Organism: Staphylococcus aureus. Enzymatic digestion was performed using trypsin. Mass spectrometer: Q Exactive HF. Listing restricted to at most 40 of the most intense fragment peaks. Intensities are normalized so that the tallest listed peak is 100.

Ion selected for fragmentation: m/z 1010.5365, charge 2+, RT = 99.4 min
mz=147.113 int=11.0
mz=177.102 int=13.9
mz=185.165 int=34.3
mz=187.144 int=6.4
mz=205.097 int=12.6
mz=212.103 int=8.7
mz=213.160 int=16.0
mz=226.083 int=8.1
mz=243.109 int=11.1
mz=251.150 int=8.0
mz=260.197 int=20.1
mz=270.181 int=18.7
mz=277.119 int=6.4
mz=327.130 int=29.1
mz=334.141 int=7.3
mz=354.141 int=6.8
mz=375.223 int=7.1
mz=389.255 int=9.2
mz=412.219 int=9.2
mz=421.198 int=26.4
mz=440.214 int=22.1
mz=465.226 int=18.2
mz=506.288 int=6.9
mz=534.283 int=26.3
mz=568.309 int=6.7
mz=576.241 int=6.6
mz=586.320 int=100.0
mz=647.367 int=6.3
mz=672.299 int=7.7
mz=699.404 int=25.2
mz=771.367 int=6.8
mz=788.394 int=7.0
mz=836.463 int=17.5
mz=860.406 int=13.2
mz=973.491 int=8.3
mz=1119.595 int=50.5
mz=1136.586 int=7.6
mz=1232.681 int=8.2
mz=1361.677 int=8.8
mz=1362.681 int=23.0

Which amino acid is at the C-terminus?
Lysine, i.e. K.

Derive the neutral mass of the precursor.
Mass (neutral) 2019.058 Da, computed as (m/z − 1.00728) × 2.

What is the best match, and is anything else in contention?
VIGFENQLPWHLPNDLK
Estimated confidence: 0.99
Other possibilities: n/a

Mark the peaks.
m/z 147.113: y1
m/z 177.102: GF-CO internal
m/z 185.165: a2
m/z 205.097: GF internal
m/z 212.103: PN internal
m/z 213.160: b2
m/z 243.109: NQ internal
m/z 251.150: HL internal
m/z 260.197: y2
m/z 270.181: b3
m/z 277.119: FE internal
m/z 327.130: PND internal
m/z 334.141: GFE internal
m/z 375.223: y3
m/z 421.198: PWH internal
m/z 440.214: LPND internal
m/z 534.283: LPWH internal
m/z 568.309: y5-H2O
m/z 586.320: y5
m/z 699.404: y6
m/z 771.367: b7-NH3
m/z 788.394: b7
m/z 836.463: y7
m/z 1119.595: y9
m/z 1232.681: y10

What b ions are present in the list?
b2, b3 and b7.

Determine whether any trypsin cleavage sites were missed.
No missed cleavages.

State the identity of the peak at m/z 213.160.
For m/z 213.160, the assignment is b2: the first 2 residues (VI), charge 1+.